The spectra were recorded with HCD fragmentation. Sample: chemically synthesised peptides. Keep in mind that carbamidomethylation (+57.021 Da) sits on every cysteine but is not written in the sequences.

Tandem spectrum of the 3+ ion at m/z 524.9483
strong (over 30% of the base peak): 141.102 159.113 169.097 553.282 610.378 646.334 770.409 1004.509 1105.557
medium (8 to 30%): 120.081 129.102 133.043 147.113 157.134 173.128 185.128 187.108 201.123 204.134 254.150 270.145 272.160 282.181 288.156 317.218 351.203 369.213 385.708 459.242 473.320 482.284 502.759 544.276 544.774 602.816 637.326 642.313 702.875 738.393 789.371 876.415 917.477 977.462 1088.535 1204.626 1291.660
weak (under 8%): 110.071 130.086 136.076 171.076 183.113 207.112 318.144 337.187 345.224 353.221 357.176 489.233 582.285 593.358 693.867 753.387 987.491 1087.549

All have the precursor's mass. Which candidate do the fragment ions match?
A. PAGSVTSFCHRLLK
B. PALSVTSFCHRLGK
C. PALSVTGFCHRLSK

(B)
Count of matched b and y ions: 4 for A, 23 for B and 14 for C.

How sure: confident
Matched peaks: 110.071 [immonium H], 120.081 [immonium F], 129.102 [y1-H2O], 130.086 [y1-NH3], 133.043 [immonium C(cam)], 141.102 [a2], 147.113 [y1], 157.134 [int AL-CO], 159.113 [y3^2], 169.097 [b2], 173.128 [int LS-CO], 183.113 [int LS-H2O], 185.128 [int AL], 187.108 [y2-NH3], 201.123 [int LS], 204.134 [y2], 254.150 [int ALS-H2O], 270.145 [int SVT-H2O], 272.160 [int ALS], 282.181 [b3], 288.156 [int SVT], 317.218 [y3], 351.203 [b4-H2O], 369.213 [b4], 385.708 [y6^2], 459.242 [y7^2], 473.320 [y4], 502.759 [y8^2], 544.276 [y9-H2O^2], 544.774 [y9-NH3^2], 553.282 [y9^2], 593.358 [y5-NH3], 602.816 [y10^2], 610.378 [y5], 637.326 [y11-H2O^2], 646.334 [y11^2], 693.867 [y12-H2O^2], 702.875 [y12^2], 738.393 [y13^2], 753.387 [y6-NH3], 770.409 [y6], 917.477 [y7], 987.491 [y8-NH3], 1004.509 [y8], 1087.549 [y9-H2O], 1088.535 [y9-NH3], 1105.557 [y9], 1204.626 [y10], 1291.660 [y11]